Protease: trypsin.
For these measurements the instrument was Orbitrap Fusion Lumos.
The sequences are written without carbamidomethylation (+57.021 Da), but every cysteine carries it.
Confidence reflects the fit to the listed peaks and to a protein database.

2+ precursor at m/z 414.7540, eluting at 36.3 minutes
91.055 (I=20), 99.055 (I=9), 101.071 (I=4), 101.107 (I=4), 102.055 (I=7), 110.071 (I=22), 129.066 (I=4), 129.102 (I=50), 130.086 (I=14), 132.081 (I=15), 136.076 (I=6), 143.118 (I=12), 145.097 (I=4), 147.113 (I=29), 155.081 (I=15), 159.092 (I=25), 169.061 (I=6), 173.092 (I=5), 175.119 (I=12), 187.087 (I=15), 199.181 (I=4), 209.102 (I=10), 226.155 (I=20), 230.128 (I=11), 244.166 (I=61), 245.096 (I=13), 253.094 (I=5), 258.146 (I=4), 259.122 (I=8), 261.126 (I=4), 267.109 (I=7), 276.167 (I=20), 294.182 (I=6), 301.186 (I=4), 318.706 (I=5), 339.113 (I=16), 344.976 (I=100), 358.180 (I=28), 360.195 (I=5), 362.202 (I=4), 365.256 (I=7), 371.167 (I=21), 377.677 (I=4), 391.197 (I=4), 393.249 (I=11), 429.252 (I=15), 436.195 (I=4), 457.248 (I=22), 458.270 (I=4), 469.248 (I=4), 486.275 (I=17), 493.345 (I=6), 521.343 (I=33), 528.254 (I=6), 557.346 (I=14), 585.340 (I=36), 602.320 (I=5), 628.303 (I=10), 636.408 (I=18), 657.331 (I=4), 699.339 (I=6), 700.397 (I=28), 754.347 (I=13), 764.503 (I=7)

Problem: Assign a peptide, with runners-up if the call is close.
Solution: KPM(+15.99)LVPK
ID confidence: secure, 99%

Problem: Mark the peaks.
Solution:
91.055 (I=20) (?), 99.055 (I=9) (?), 101.071 (I=4) (?), 101.107 (I=4) (a1), 102.055 (I=7) (?), 110.071 (I=22) (?), 129.066 (I=4) (?), 129.102 (I=50) (y1-H2O), 130.086 (I=14) (y1-NH3), 132.081 (I=15) (?), 136.076 (I=6) (?), 143.118 (I=12) (?), 145.097 (I=4) (?), 147.113 (I=29) (y1), 155.081 (I=15) (?), 159.092 (I=25) (?), 169.061 (I=6) (?), 173.092 (I=5) (?), 175.119 (I=12) (?), 187.087 (I=15) (?), 199.181 (I=4) (?), 209.102 (I=10) (?), 226.155 (I=20) (b2), 230.128 (I=11) (?), 244.166 (I=61) (y2), 245.096 (I=13) (?), 253.094 (I=5) (?), 258.146 (I=4) (?), 259.122 (I=8) (?), 261.126 (I=4) (?), 267.109 (I=7) (?), 276.167 (I=20) (?), 294.182 (I=6) (?), 301.186 (I=4) (?), 318.706 (I=5) (?), 339.113 (I=16) (?), 344.976 (I=100) (?), 358.180 (I=28) (internal PM(+15.99)L), 360.195 (I=5) (internal M(+15.99)LV), 362.202 (I=4) (?), 365.256 (I=7) (?), 371.167 (I=21) (?), 377.677 (I=4) (?), 391.197 (I=4) (?), 393.249 (I=11) (?), 429.252 (I=15) (?), 436.195 (I=4) (?), 457.248 (I=22) (internal PM(+15.99)LV), 458.270 (I=4) (?), 469.248 (I=4) (b4-NH3), 486.275 (I=17) (b4), 493.345 (I=6) (?), 521.343 (I=33) (b5-CH4SO), 528.254 (I=6) (?), 557.346 (I=14) (a5), 585.340 (I=36) (b5), 602.320 (I=5) (?), 628.303 (I=10) (?), 636.408 (I=18) (y6-CH4SO), 657.331 (I=4) (?), 699.339 (I=6) (?), 700.397 (I=28) (?), 754.347 (I=13) (?), 764.503 (I=7) (?)

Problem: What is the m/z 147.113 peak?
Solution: m/z 147.113 represents y1, namely the last residue (K), charge 1+.

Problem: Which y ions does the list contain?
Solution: y1 and y2.

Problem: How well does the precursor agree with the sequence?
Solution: Referenced to the computed m/z of 414.7542, the error is -0.5 ppm.

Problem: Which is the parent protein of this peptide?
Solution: DUF4776 domain-containing protein (g.10881, A0A1B6GNJ3, Cuerna arida), residues 135 to 141 (not unique: other genes encoding it, 1).